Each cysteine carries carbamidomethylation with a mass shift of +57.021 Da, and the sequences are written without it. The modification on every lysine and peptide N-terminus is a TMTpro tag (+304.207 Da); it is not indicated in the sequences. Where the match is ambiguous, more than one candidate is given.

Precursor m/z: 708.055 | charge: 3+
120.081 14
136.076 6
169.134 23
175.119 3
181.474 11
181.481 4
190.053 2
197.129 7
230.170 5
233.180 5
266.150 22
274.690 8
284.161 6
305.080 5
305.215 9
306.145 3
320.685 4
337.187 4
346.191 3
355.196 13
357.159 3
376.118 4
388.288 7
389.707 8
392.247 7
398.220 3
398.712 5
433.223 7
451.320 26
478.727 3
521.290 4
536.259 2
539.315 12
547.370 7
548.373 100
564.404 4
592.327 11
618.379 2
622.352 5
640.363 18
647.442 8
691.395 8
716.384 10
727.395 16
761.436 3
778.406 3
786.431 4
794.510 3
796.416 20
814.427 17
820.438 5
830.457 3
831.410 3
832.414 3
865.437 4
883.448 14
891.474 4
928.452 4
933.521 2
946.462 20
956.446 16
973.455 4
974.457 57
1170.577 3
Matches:
- SFTSSCPVSAFVPK | 0.99
Modified residues: only the fixed ones; Chemical formula: C84[13C]14H154N18[15N]4O27S; Calculated mass: 2121.1426 Da; Explained intensity: 70%; Bonds covered: 11 of 13; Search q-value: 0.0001; From protein: Oxaloacetate tautomerase FAHD1, mitochondrial (Fahd1, Q8R0F8); Position in protein: 121-134; Protein's organism: Mus musculus; Residues whose order the peaks leave open: P7-V8, S9-A10
Assigned peaks: 120.081 imm. F, 169.134 int PV-CO, 197.129 int PV, 266.150 int PVS-H2O, 274.690 y2++, 284.161 int PVS, 305.215 whole tag, 306.145 int SAF, 355.196 int PVSA, 357.159 int CPV, 392.247 b1, 451.320 y1, 539.315 b2, 548.373 y2, 622.352 b3-H2O, 640.363 b3, 647.442 y3, 727.395 b4, 786.431 a5, 794.510 y4, 796.416 b5-H2O, 814.427 b5, 946.462 a6, 956.446 b6-H2O, 974.457 b6, 1170.577 b8

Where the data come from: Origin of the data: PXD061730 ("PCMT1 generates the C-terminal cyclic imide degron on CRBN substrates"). Species listed for the study: Homo sapiens and Mus musculus. Proteins were proteolysed with trypsin. Which instrument and fragmentation? Orbitrap Eclipse and HCD.